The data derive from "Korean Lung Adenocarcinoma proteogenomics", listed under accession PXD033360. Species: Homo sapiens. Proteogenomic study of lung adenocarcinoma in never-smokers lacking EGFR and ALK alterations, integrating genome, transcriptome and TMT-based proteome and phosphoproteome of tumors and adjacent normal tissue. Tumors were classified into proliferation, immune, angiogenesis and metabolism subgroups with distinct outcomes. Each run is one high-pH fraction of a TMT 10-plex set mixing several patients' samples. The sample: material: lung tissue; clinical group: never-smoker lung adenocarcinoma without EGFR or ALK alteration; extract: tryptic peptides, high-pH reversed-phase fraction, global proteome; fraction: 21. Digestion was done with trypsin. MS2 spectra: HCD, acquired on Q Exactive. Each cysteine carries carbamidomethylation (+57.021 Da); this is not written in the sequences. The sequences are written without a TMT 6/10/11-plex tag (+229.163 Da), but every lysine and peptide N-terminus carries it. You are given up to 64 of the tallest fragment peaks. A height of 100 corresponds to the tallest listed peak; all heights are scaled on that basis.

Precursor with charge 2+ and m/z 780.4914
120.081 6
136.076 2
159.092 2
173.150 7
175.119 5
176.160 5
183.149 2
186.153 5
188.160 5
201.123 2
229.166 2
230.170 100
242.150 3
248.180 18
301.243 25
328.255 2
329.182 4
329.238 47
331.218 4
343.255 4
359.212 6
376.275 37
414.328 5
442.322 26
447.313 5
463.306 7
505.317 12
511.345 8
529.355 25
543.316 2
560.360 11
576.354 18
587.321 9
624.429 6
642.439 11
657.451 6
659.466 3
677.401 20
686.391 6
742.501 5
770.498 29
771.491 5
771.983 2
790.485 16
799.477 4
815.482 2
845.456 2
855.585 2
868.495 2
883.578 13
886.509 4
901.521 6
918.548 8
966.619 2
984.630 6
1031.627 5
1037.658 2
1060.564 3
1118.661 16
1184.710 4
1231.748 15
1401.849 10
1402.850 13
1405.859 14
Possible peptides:
  VISLQLTAEK | 99%
Mods: only the fixed ones
Molecular formula: C65[13C]8H128N14[15N]2O20
Precursor error: -1.1 ppm
Explained intensity: 73%
Bond coverage: 9 of 9
Protein's organism: Homo sapiens
Neutral mass: 1558.968 Da
Termini: one end was not made by the enzyme
Annotated peaks: whole tag (230.170) | b1 (329.238) | y1 (376.275) | b5 (770.498) | b2 (442.322) | a1 (301.243) | b3 (529.355) | y4 (677.401) | y3 (576.354) | y5 (790.485) | y8 (1118.661) | y9 (1231.748) | b6 (883.578) | y2 (505.317) | b4 (642.439) | y6 (918.548) | b3-H2O (511.345) | b4-H2O (624.429) | y6-NH3 (901.521) | b7 (984.630) | parent-H2O²⁺ (771.491) | a2 (414.328) | a5 (742.501) | y7 (1031.627) | b9 (1184.710) | internal SLQ (329.182) | internal LQ (242.150) | internal IS (201.123) | parent-NH3²⁺ (771.983) | b7-H2O (966.619) | a6 (855.585) | b8-H2O (1037.658)